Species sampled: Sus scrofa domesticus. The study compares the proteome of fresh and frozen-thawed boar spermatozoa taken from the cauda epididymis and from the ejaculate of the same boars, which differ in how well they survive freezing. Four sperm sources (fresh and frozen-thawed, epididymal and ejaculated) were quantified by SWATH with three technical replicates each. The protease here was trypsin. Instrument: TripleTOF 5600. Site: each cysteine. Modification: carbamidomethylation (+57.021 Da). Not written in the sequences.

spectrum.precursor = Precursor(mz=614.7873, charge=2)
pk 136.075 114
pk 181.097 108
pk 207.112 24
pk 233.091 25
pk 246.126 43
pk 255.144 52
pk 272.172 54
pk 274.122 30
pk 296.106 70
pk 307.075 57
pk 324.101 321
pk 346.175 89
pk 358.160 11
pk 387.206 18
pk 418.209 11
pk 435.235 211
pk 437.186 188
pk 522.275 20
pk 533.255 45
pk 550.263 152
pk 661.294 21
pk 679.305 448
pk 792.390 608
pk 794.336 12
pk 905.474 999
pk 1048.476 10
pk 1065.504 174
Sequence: YCLIEDYPR
Probability: 99%
Chemical formula: C55H81N13O17S; Cleavages seen: 6 of 8; Protein match: Epididymal sperm-binding protein 1 (ELSPBP1, Q7YR83); Location: 65-73; Order not shown by the fragments: I4-E5, P8-R9
Annotated peaks: 905.474 is y7, 792.390 is y6, 679.305 is b5, 324.101 is b2, 435.235 is y3, 437.186 is b3, 1065.504 is y8, 136.075 is imm(Y), 296.106 is a2, 272.172 is y2, 255.144 is y2-NH3, 533.255 is y8++, 246.126 is internal CL-CO, 274.122 is internal CL, 387.206 is internal CLI, 794.336 is b6, 418.209 is y3-NH3, 358.160 is internal IED, 1048.476 is y8-NH3